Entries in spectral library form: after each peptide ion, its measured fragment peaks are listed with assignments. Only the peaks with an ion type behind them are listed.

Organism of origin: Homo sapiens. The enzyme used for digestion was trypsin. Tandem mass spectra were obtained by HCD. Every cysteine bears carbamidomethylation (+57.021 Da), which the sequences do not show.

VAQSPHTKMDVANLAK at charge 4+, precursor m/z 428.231
mass=101.072;height=11 Imm-Q
mass=110.072;height=12 Imm-H
mass=129.102;height=100 y1-H2O
mass=130.087;height=25 y1-NH3
mass=143.118;height=32 a2
mass=147.113;height=33 y1
mass=171.113;height=16 b2
mass=200.139;height=64 y2-H2O
mass=201.124;height=11 y2-NH3
mass=218.150;height=18 y2
mass=516.315;height=16 y5
mass=614.330;height=21 y11^2
mass=615.377;height=9 y6
mass=662.856;height=16 y12^2
mass=706.373;height=25 y13^2
mass=730.406;height=9 y7
mass=861.452;height=11 y8
Confidence in the match: 99%

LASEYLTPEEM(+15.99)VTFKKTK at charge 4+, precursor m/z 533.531
mass=102.055;height=34 Imm-E
mass=104.053;height=10 Imm-M
mass=120.081;height=67 Imm-F
mass=129.102;height=100 y1-H2O
mass=130.086;height=13 y1-NH3
mass=136.076;height=65 Imm-Y
mass=147.113;height=20 y1
mass=157.134;height=19 a2
mass=159.076;height=12 internal AS
mass=173.129;height=12 internal VT-CO
mass=185.129;height=15 b2
mass=189.087;height=5 internal SE-CO
mass=197.128;height=9 internal LT-H2O
mass=199.108;height=16 internal TP
mass=201.123;height=13 internal VT
mass=215.139;height=14 internal LT
mass=217.082;height=9 internal SE
mass=227.103;height=17 internal PE
mass=248.161;height=5 y2
mass=276.171;height=9 internal FK
mass=356.145;height=9 internal PEE
mass=380.146;height=9 internal SEY
mass=451.908;height=52 y11^3
mass=503.180;height=5 internal PEEM(+15.99)
mass=536.272;height=10 a5
mass=546.257;height=14 b5-H2O
mass=555.307;height=6 y9-H2O^2
mass=564.268;height=18 b5
mass=564.312;height=8 y9^2
mass=628.832;height=10 y10^2
mass=629.335;height=14 y10^2 iso1
mass=659.342;height=10 b6-H2O
mass=668.347;height=11 y11-H2O^2
mass=752.467;height=5 y6
Confidence in the match: 99%

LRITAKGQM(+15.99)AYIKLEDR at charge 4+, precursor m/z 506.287
mass=136.076;height=29 Imm-Y
mass=158.092;height=5 y1-NH3
mass=175.119;height=47 y1
mass=186.090;height=12 internal GQ
mass=197.129;height=5 internal IT-H2O
mass=215.140;height=13 internal IT
mass=243.134;height=7 internal LE
mass=253.166;height=16 b2-NH3
mass=266.640;height=5 y4^2
mass=270.193;height=14 b2
mass=273.121;height=5 y2-NH3
mass=290.147;height=45 y2
mass=322.175;height=5 y5-NH3^2
mass=330.689;height=9 y5^2
mass=358.161;height=5 internal LED
mass=361.738;height=5 b7-H2O^2
mass=401.180;height=6 y3-H2O
mass=419.190;height=40 y3
mass=434.774;height=6 b8^2
mass=466.314;height=4 b4-H2O
mass=484.325;height=14 b4
mass=490.288;height=18 prec-CH4SO^4
mass=490.537;height=25 prec-CH4SO^4 iso1
mass=527.368;height=18 a5
mass=532.274;height=100 y4
mass=543.812;height=6 b10^2
mass=555.363;height=33 b5
mass=625.342;height=5 b11^2
mass=638.339;height=6 y11-CH4SO^2
mass=660.370;height=42 y5
mass=670.339;height=5 y11^2
mass=683.459;height=20 b6
mass=773.455;height=11 y6
mass=936.522;height=5 y7
Confidence in the match: 99%